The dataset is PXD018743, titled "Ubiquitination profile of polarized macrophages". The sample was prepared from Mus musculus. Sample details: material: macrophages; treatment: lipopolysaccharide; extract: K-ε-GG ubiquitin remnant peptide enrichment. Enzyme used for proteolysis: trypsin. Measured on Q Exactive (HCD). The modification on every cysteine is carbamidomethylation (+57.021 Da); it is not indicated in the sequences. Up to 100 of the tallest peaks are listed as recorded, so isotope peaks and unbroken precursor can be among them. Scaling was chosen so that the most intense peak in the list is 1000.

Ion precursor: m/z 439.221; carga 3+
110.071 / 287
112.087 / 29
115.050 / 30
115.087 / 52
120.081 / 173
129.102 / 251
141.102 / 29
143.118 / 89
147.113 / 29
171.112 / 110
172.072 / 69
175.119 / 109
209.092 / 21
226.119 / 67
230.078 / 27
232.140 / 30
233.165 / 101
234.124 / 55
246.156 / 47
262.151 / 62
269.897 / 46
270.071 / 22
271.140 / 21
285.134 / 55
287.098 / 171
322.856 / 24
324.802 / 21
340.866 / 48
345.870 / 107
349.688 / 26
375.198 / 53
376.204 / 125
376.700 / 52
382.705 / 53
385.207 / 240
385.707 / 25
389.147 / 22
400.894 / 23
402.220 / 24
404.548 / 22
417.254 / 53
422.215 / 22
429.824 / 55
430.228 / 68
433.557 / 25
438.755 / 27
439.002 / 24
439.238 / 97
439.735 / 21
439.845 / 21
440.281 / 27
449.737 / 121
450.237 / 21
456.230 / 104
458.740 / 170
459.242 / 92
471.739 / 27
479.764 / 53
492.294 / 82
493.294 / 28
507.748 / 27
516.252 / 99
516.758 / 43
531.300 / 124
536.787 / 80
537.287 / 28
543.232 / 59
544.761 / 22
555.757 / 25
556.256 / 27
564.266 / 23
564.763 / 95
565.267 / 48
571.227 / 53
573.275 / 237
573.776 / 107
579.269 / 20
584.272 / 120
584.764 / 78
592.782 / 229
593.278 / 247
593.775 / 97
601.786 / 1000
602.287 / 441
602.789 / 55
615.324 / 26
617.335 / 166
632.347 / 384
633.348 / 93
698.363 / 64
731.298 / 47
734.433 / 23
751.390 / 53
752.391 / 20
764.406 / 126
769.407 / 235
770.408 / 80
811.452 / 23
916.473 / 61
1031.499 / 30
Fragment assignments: 175.119 is y1 +R, 417.254 is y2 +K(gg), 531.300 is y3 +N, 632.347 is y4 +T, 769.407 is y5 +H, 385.207 is y5++, 916.473 is y6 +F, 458.740 is y6++, 1031.499 is y7 +D, 516.252 is y7++, 573.275 is y8++ +N, 601.786 is y9++ +G, 171.112 is b2 +LG, 615.324 is y4-NH3, 751.390 is y5-H2O, 376.204 is y5-H2O++, 449.737 is y6-H2O++, 564.266 is y8-H2O++, 564.763 is y8-NH3++, 592.782 is y9-H2O++, 593.278 is y9-NH3++, 143.118 is a2, 172.072 is int(GN), 230.078 is int(ND), 285.134 is int(FH), 287.098 is int(GND), 110.071 is immonium H, 112.087 is immonium R-NH3, 120.081 is immonium F, 385.707 is y5++ M+1, 450.237 is y6-H2O++ M+1, 459.242 is y6++ M+1, 516.758 is y7++ M+1, 565.267 is y8-NH3++ M+1, 573.776 is y8++ M+1, 593.775 is y9-NH3++ M+1, 602.287 is y9++ M+1, 602.789 is y9++ M+2, 633.348 is y4 M+1, 752.391 is y5-H2O M+1, 770.408 is y5 M+1
Potential peptides: {"LGNDFHTNK(gg)R": "very high"}
Modifications: a diglycine remnant of ubiquitin on K9 | Formula: C55H86N20O18 | Backbone bonds with an ion: 9 of 9 | Measured neutral mass: 1314.641 Da